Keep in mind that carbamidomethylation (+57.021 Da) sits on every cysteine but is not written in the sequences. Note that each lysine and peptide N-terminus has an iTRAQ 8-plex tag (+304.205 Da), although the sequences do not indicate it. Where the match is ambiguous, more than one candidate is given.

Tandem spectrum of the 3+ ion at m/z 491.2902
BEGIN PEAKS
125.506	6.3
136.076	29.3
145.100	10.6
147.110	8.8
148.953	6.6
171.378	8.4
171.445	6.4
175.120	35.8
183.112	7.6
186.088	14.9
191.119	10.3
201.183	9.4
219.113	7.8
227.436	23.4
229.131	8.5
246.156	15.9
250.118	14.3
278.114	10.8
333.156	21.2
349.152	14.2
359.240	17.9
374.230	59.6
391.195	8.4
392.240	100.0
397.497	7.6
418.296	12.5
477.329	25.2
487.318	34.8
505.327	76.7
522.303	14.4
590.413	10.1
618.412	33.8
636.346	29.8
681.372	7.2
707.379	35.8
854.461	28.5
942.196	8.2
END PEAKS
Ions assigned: 136.076 [immonium Y]; 175.120 [y1]; 186.088 [int. AN]; 191.119 [int. FA-CO]; 219.113 [int. FA]; 229.131 [y2-NH3]; 246.156 [y2]; 250.118 [int. NY-CO]; 278.114 [int. NY]; 333.156 [int. FAN]; 349.152 [int. ANY]; 359.240 [y3]; 391.195 [int. NYI]; 392.240 [b1]; 477.329 [a2]; 487.318 [b2-H2O]; 505.327 [b2]; 522.303 [y4]; 590.413 [a3]; 618.412 [b3]; 636.346 [y5]; 707.379 [y6]; 854.461 [y7]
Candidate: SIIFANYIAR
Reliability: almost certain
Backbone bonds with an ion: 9 of 9
Neutral mass: 1470.849 Da

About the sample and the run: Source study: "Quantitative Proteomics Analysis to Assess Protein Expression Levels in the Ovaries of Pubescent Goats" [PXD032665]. Source organism: Capra hircus. Recorded for this sample: strain: Anhui white goat; material: ovary; itraq mix: prepubertal and pubertal ovaries. Digestion enzyme: trypsin. Instrument for these spectra: Q Exactive HF.